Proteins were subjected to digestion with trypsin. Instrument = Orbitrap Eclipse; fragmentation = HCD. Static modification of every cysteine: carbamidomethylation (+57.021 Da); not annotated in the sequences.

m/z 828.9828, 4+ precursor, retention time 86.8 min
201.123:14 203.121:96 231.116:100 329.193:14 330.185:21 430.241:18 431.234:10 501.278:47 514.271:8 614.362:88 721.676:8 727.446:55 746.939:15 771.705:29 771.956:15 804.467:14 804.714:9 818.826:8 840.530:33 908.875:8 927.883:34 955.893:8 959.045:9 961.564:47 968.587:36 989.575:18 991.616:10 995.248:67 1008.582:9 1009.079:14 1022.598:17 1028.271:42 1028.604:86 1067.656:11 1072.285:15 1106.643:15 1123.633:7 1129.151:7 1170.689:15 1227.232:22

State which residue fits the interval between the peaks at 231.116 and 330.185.
gap=99.069; residue=valine (V); residue mass=99.068

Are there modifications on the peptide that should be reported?
No, none.

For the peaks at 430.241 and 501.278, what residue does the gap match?
gap=71.037; residue=alanine (A); residue mass=71.037

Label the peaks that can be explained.
- y3, 329.193
- y4, 430.241
- y5, 501.278
- y6, 614.362
- y7, 727.446
- y8, 840.530
- y9, 968.587
- y10, 1067.656
- y17++, 991.616
- y19++, 1106.643
- y20++, 1170.689
- y21++, 1227.232
- y24+++, 908.875
- y25+++, 927.883
- y26+++, 961.564
- y27+++, 995.248
- y28+++, 1028.271
- b2, 231.116
- b3, 330.185
- b4, 431.234
- b20++, 1123.633
- b5-H2O, 514.271
- a2, 203.121
- internal VT, 201.123
- y28+++ M+1, 1028.604

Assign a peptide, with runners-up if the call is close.
#1 VMVTTGGTILKDDILRIYQKVQLIIATPGR	confident

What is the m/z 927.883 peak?
m/z 927.883 is y25+++: the last 25 residues (GGTILKDDILRIYQKVQLIIATPGR), charge 3+.

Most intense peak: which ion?
Ion: b2. m/z: 231.116. Corresponds to the first 2 residues (VM), charge 1+.

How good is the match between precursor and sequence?
Expected m/z 828.9824; deviation +0.5 ppm.